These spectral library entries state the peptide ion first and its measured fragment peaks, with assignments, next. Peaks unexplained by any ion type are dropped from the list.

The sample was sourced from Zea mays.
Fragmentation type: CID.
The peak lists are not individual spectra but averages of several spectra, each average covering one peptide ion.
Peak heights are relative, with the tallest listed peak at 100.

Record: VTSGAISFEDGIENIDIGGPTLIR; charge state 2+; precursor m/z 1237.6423
BEGIN PEAKS
288.193 (12) y2
317.143 (9) internal TSGA
401.280 (12) y3
511.285 (17) b6-18
529.292 (50) b6
599.379 (21) y5
616.318 (13) b7
656.394 (13) y6
713.427 (100) y7
763.381 (33) b8
826.500 (25) y8
892.419 (22) b9
893.437 (12) b9 13C
941.529 (33) y9
1007.450 (15) b10
1054.605 (14) y10
1085.040 (9) y21-18^2+
1137.593 (8) y22^2+
1177.564 (24) b12
1228.655 (13) precursor-18^2+
1229.103 (35) precursor-17^2+
1297.696 (11) y12
END PEAKS
Confidence in the match: 99%

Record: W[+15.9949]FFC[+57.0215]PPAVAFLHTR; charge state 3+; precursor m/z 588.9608
BEGIN PEAKS
332.134 (15) b2-18
365.211 (9) internal PPAV
372.706 (13) y6^2+
413.220 (26) y3
479.198 (32) b3-18
506.282 (23) y9^2+
526.303 (39) y4
554.810 (68) y10^2+
582.949 (8) precursor-18^3+
583.283 (11) precursor-17^3+
639.228 (100) b4-18
673.372 (63) y5
736.282 (14) b5-18
744.404 (86) y6
843.475 (39) y7
904.369 (32) b7-18
914.509 (23) y8
1011.564 (44) y9
1108.610 (18) y10
END PEAKS
Confidence in the match: 99%

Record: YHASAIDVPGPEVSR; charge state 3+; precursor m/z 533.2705
BEGIN PEAKS
301.126 (10) b2
371.189 (18) y7^2+
371.697 (8) y7^2+ 13C
372.159 (8) b3
459.195 (7) b4
490.251 (10) y4
502.237 (5) a5
512.217 (9) b5-18
530.227 (18) b5
587.299 (34) y5
643.310 (16) b6
644.322 (81) y6
724.358 (8) y7-17
741.378 (100) y7
758.336 (64) b7
829.410 (8) a8
857.404 (22) b8
END PEAKS
Confidence in the match: 99%